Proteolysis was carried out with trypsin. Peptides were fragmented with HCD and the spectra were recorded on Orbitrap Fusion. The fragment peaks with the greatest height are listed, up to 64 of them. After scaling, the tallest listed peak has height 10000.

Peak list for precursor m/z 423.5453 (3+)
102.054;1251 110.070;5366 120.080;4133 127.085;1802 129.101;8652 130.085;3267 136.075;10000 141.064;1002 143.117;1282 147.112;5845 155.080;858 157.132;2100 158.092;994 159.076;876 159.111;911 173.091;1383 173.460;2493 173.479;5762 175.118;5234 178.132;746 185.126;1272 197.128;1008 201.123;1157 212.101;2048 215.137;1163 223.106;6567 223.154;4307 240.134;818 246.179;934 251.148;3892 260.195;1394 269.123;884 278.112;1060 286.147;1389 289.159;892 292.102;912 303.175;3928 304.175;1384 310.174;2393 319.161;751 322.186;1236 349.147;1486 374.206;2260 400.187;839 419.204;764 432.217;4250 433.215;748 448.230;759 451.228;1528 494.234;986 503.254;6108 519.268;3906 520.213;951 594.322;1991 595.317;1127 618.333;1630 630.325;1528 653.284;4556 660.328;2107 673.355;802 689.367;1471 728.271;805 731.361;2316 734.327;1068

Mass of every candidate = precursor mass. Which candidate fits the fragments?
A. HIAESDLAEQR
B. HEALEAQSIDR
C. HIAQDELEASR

HIAESDLAEQR, listed as A.

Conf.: 99%
Peak annotations: y4 at 503.254; immonium H at 110.070; y1 at 175.118; b6 at 653.284; a2 at 223.154; y3 at 432.217; y2 at 303.175; b2 at 251.148; y6 at 731.361; b4 at 451.228; y2-NH3 at 286.147; b3-H2O at 304.175; immonium E at 102.054; b3 at 322.186; y1-NH3 at 158.092; b8++ at 419.204; b4-H2O at 433.215